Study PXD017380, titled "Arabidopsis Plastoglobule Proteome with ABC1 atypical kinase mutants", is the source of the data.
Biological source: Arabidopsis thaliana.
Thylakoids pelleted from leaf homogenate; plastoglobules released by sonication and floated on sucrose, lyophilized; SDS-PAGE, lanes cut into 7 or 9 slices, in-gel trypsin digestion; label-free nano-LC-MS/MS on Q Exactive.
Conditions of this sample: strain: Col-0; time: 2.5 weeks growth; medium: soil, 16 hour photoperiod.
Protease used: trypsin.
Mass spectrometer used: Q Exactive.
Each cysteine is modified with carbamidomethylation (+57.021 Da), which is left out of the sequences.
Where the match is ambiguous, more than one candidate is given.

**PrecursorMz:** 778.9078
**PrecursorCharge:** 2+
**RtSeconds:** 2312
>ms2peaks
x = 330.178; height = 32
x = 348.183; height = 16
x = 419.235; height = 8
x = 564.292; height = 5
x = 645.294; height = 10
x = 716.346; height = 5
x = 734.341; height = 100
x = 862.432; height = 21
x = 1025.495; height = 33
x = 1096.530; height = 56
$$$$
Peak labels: 734.34 [y7] | 862.43 [y8 +K] | 1025.50 [y9 +Y] | 1096.53 [y10 +A] | 330.18 [b3-H2O]
Candidate peptides:
1) ISFIAYKPPSFTDA 90%
Molecular formula: C75H109N15O21
Error: +5.6 ppm
Bond coverage: 4 of 13
Measured neutral mass: 1555.801 Da
Specificity: one end was not made by the enzyme
Order taken from the database: I1-I4, P8-A14